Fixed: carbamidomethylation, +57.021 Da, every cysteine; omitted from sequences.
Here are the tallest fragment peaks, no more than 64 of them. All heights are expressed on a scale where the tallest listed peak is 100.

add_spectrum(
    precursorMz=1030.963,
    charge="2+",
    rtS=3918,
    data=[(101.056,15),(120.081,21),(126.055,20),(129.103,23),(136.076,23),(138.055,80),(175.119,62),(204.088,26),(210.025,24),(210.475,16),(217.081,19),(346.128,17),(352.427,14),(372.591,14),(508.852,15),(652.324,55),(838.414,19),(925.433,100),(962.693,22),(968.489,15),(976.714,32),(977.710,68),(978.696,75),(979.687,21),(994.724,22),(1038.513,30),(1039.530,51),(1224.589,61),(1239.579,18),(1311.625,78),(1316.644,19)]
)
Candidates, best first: {"MSSSEEVSWISWFCGLR": "90%"}
Molecular formula: C91H133N23O28S2
Monoisotopic mass: 2059.9132 Da
Share of listed intensity explained: 40%
Cleavages seen: 7 of 16
Protein match: Casein kinase II subunit beta (CSNK2B, P67870)
Residues: 1-17
Organism: Homo sapiens
Order not fixed by the main ion series: M1-V7, F13-L16
Annotated peaks: y1 = 175.119; y5 = 652.324; y6 = 838.414; y7 = 925.433; y8 = 1038.513; y9 = 1224.589; y10 = 1311.625; F immonium = 120.081

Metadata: Organism: Homo sapiens. Conditions of this sample: material: ejaculated spermatozoa. Digested with trypsin. Fragmentation by HCD.